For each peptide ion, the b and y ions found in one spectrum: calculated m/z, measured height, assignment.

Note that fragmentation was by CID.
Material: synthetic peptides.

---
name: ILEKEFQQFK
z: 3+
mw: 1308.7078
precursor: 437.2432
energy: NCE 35
peak_list:
  - [888.4825, 1, "b7"]
  - [826.4094, 2, "y6"]
  - [760.4240, 13, "b6"]
  - [697.3668, 22, "y5"]
  - [613.3555, 76, "b5"]
  - [598.8192, 23, "y9^2"]
  - [582.3084, 33, "b9^2"]
  - [550.2984, 100, "y4"]
  - [542.2771, 34, "y8^2"]
  - [508.7742, 19, "b8^2"]
  - [484.3130, 24, "b4"]
  - [477.7558, 9, "y7^2"]
  - [444.7449, 5, "b7^2"]
  - [422.2398, 69, "y3"]
  - [413.7083, 12, "y6^2"]
  - [380.7156, 22, "b6^2"]
  - [356.2180, 7, "b3"]
  - [349.1870, 57, "y5^2"]
  - [307.1814, 13, "b5^2"]
  - [294.1812, 19, "y2"]
  - [275.6528, 14, "y4^2"]
  - [242.6601, 11, "b4^2"]
  - [227.1754, 6, "b2"]
  - [211.6235, 2, "y3^2"]
  - [147.1128, 9, "y1"]

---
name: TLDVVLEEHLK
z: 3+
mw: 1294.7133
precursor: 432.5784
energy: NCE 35
peak_list:
  - [768.4250, 3, "y6"]
  - [655.3409, 3, "y5"]
  - [597.8401, 10, "y10^2"]
  - [541.2980, 100, "y9^2"]
  - [528.3028, 1, "b5"]
  - [526.2984, 1, "y4"]
  - [483.7846, 4, "y8^2"]
  - [397.2558, 1, "y3"]
  - [384.7162, 2, "y6^2"]
  - [330.1660, 2, "b3"]
  - [215.1390, 11, "b2"]

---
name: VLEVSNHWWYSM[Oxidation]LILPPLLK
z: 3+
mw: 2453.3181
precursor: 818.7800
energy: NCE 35
peak_list:
  - [1887.9462, 2, "b15"]
  - [1314.6266, 9, "b10"]
  - [1154.6135, 12, "b19^2"]
  - [1151.5632, 11, "b9"]
  - [1140.7061, 3, "y10"]
  - [1121.5901, 5, "y18^2"]
  - [1057.0688, 2, "y17^2"]
  - [1053.6741, 3, "y9"]
  - [1041.5295, 1, "b17^2"]
  - [1007.5346, 2, "y16^2"]
  - [965.4839, 2, "b8"]
  - [944.4767, 81, "b15^2"]
  - [906.6387, 13, "y8"]
  - [887.9347, 84, "b14^2"]
  - [838.4677, 7, "y13^2"]
  - [831.3927, 37, "b13^2"]
  - [793.5546, 41, "y7"]
  - [779.4046, 2, "b7"]
  - [774.8506, 20, "b12^2"]
  - [745.4280, 2, "y12^2"]
  - [701.3329, 3, "b11^2"]
  - [680.4705, 72, "y6"]
  - [657.8170, 4, "b10^2"]
  - [652.3884, 7, "y11^2"]
  - [576.2853, 3, "b9^2"]
  - [570.8567, 3, "y10^2"]
  - [567.3865, 100, "y5"]
  - [527.3406, 2, "y9^2"]
  - [470.3337, 2, "y4"]
  - [342.2024, 2, "b3"]
  - [260.1969, 1, "y2"]

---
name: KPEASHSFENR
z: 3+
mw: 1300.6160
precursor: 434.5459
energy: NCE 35
peak_list:
  - [652.3049, 19, "y5"]
  - [650.3256, 3, "b6"]
  - [587.2678, 100, "y10^2"]
  - [565.2729, 12, "y4"]
  - [538.7414, 9, "y9^2"]
  - [513.2667, 2, "b5"]
  - [507.2380, 3, "b9^2"]
  - [474.2201, 4, "y8^2"]
  - [426.2347, 3, "b4"]
  - [418.2045, 9, "y3"]
  - [395.1855, 8, "y6^2"]
  - [369.1825, 10, "b7^2"]
  - [326.6561, 6, "y5^2"]
  - [325.6665, 13, "b6^2"]
  - [289.1619, 3, "y2"]
  - [226.1550, 3, "b2"]
  - [209.6059, 1, "y3^2"]

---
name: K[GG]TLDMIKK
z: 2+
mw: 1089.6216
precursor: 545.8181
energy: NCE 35
peak_list:
  - [944.5234, 38, "b7"]
  - [848.4910, 36, "y7"]
  - [816.4284, 100, "b6"]
  - [747.4433, 94, "y6"]
  - [703.3444, 23, "b5"]
  - [634.3593, 45, "y5"]
  - [572.3038, 50, "b4"]
  - [519.3323, 98, "y4"]
  - [472.7653, 10, "b7^2"]
  - [457.2769, 20, "b3"]
  - [424.7491, 6, "y7^2"]
  - [388.2918, 13, "y3"]
  - [374.2253, 2, "y6^2"]
  - [344.1928, 19, "b2"]
  - [317.6833, 1, "y5^2"]
  - [275.2078, 33, "y2"]
  - [260.1698, 2, "y4^2"]